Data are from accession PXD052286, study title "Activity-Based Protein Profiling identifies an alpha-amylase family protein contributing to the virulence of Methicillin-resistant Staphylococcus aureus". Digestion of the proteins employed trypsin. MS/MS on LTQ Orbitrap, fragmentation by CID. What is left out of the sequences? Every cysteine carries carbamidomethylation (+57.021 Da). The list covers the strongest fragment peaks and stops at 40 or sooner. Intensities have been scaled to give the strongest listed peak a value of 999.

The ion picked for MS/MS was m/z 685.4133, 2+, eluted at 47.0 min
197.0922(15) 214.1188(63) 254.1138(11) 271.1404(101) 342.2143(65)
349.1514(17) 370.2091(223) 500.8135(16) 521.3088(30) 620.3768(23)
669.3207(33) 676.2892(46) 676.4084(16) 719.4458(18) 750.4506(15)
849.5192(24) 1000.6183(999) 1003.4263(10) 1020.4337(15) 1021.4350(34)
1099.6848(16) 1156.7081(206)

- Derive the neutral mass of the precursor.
  Evaluating 2 × (m/z − 1.00728) gives 1368.812 Da.

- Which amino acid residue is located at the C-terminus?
  K, lysine.

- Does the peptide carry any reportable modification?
  None to report.

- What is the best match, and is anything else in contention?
  NVGVPALVVFLNK (near certain)

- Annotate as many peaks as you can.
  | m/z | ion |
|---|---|
| 197.0922 | b2-NH3 |
| 214.1188 | b2 |
| 254.1138 | b3-NH3 |
| 271.1404 | b3 |
| 342.2143 | a4 |
| 370.2091 | b4 |
| 500.8135 | y9 2+ |
| 521.3088 | y4 |
| 620.3768 | y5 |
| 676.4084 | p-H2O 2+ |
| 719.4458 | y6 |
| 750.4506 | b8 |
| 849.5192 | b9 |
| 1000.6183 | y9 |
| 1099.6848 | y10 |
| 1156.7081 | y11 |

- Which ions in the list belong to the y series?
  y4, y5, y6, y9, y10 and y11.